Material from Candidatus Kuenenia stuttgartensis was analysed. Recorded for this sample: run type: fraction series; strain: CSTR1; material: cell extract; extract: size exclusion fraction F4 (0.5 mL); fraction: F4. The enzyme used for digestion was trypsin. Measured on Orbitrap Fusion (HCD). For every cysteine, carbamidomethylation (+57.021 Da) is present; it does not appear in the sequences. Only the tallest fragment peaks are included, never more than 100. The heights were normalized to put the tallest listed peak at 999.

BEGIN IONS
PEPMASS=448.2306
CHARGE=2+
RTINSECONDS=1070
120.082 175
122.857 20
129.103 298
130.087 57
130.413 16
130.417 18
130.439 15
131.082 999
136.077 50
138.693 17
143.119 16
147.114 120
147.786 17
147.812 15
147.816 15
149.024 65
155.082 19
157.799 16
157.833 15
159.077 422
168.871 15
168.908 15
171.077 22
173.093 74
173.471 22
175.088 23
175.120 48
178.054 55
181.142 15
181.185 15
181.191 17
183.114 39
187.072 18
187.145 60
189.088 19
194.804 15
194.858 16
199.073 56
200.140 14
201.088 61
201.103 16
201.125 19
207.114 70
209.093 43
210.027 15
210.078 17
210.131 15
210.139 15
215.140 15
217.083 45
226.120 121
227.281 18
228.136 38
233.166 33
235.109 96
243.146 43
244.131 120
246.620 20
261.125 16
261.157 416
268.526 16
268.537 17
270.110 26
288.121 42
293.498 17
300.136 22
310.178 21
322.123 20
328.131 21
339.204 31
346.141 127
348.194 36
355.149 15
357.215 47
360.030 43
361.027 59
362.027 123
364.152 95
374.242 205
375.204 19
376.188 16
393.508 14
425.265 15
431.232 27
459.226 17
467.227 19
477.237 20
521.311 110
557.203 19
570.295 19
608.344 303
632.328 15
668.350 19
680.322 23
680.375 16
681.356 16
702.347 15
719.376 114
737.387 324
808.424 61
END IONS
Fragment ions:
mz,ion
120.082,F immonium
129.103,y1-H2O+
130.087,y1-NH3+
131.082,a2+
147.114,y1+
159.077,b2+
173.093,int. AE-CO
189.088,int. ES-CO
199.073,int. ES-H2O
200.140,int. LN-CO
201.088,int. AE
207.114,int. SF-CO
217.083,int. ES
228.136,int. LN
235.109,int. SF
243.146,y2-H2O+
244.131,y2-NH3+
261.157,y2+
270.110,b3-H2O+
288.121,b3+
346.141,int. ESF-H2O
348.194,int. SFL
357.215,y3-NH3+
364.152,int. ESF
374.242,y3+
375.204,int. FLN
477.237,int. ESFL
521.311,y4+
608.344,y5+
719.376,y6-H2O+
737.387,y6+
808.424,y7+
Top candidate: SAESFLNK (near certain, 99%)
PTMs: none
Error: +2.2 ppm
Intensity explained: 73%